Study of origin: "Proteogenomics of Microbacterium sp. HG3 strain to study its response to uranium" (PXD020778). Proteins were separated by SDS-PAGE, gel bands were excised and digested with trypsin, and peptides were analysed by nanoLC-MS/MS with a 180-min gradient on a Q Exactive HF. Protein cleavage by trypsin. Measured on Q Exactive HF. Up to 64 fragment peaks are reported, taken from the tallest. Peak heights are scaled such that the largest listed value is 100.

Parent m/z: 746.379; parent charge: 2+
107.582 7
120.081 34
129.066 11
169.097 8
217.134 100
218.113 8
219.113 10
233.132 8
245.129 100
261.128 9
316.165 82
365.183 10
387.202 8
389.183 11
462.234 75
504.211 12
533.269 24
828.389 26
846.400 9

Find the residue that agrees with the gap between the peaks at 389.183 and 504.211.
The interval measures 115.028 and matches aspartate (D), residue mass 115.027.

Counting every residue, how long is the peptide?
It contains 15 residues.

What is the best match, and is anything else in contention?
M[Oxidation]LQDAGITIAPFAGA
P(correct): 99%
Close rivals: -

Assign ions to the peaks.
  120.081 Imm-F
  129.066 y2-H2O
  169.097 internal-AP
  217.134 internal-PF-CO
  218.113 y3
  219.113 internal-FA
  233.132 a2
  245.129 internal-PF
  261.128 b2
  316.165 internal-APF
  365.183 y4
  387.202 internal-APFA
  389.183 b3
  462.234 y5
  504.211 b4
  533.269 y6
  828.389 b8-H2O
  846.400 b8

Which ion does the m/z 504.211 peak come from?
Peak at m/z 504.211, assigned b4: the first 4 residues (MLQD), charge 1+.

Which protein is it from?
5-oxoprolinase subunit A (pxpA, A0AAJ5VC32, Microbacterium maritypicum), residues 240 to 254.

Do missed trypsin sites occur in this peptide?
Missed sites: 0.